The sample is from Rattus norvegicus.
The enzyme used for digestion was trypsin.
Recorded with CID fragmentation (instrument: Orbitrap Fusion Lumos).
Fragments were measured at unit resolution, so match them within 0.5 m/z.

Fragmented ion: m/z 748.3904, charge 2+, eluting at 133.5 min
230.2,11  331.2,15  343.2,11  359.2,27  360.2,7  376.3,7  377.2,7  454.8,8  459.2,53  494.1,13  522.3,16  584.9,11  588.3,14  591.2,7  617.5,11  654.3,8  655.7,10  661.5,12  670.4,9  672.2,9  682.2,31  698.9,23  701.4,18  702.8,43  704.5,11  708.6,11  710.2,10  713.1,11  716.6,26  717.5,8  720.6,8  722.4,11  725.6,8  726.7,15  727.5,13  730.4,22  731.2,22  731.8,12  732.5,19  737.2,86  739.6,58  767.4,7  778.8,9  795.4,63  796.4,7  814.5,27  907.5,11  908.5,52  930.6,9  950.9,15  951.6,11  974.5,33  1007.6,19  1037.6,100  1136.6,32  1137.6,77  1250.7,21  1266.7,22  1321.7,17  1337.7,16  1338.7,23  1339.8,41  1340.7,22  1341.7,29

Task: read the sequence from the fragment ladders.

The precursor appears at m/z 748.3904 with charge 2+; its neutral mass is 1494.766 Da.

y series, reading in from the C-terminus, initial value water plus a proton (19.018):
y ion 360.2: +341.2 = an unresolved gap
y ion 459.2: +99.0 = V
y ion 588.3: +129.1 = E
y ion 701.4: +113.1 = L/I
y ion 814.5: +113.1 = L/I
y ion 974.5: +160.0 = C(+57.02)
y ion 1137.6: +163.1 = Y
Between the last y ion and the whole peptide (MH+): 358.2 = E with the terminal +229.16

b ions, from the N-terminus, starting at a proton (1.007):
b1 359.2: +358.2 = E with the terminal +229.16
b2 522.3: +163.1 = Y
b3 682.2: +159.9 = C(+57.02)
b4 795.4: +113.2 = L/I
b5 908.5: +113.1 = L/I
b6 1037.6: +129.1 = E
b7 1136.6: +99.0 = V
b8 1250.7: +114.1 = N
b9 1321.7: +71.0 = A
Step from the last b ion to MH+ less water: 156.1 = R

It matches [+229.1629]-EYC[+57.0215]IIEVNAR, which is 1494.770 Da by calculation. Caveat: nothing in these steps tells L from I.

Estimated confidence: 99%
Explained peaks: a1 331.2, y3-NH3 343.2, b1 359.2, y3 360.2, y4 459.2, b2 522.3, y5 588.3, a3 654.3, b3 682.2, y6 701.4, p-H2O(2+) 739.6, a4 767.4, b4 795.4, y7 814.5, b5 908.5, y8 974.5, b6 1037.6, b7 1136.6, y9 1137.6, b8 1250.7, b9 1321.7